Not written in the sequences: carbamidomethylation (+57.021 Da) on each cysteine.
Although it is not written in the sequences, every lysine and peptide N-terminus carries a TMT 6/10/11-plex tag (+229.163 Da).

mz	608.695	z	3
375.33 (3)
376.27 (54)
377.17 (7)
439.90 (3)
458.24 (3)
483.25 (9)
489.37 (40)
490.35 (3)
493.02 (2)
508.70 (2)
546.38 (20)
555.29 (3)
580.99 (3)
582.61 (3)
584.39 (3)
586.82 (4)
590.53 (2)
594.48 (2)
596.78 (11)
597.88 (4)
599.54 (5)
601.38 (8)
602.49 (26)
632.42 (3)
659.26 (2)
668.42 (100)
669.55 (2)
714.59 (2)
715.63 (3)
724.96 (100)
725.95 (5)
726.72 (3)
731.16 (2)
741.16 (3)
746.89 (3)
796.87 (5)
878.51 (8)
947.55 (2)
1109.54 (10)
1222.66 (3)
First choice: VFECISSGIILK
ID confidence: 90%
Next best: n/a
Monoisotopic mass: 1823.0632 Da | Intensity explained: 84% | Precursor neutral mass: 1823.063 Da | Order not fixed by the main ion series: V1-I5, S7-G8
Explained peaks:
- b11^2, 724.96
- b10^2, 668.42
- y1, 376.27
- y2, 489.37
- y3, 602.49
- b8-H2O^2, 546.38
- b8, 1109.54
- b6^2, 483.25
- b5, 878.51
- y9-H2O^2, 601.38
- y1+i, 377.17
- b9, 1222.66
- y2+i, 490.35
- b8^2, 555.29
- y3-H2O, 584.39
- y4, 715.63
- b2-H2O, 458.24
- b6-H2O, 947.55

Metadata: The sample analysed here came from Homo sapiens. The sample: fraction: 5. Digestion: trypsin. Fragmentation was carried out by CID, with Orbitrap Fusion Lumos as the instrument. The fragment scans are low resolution (about ±0.5 m/z).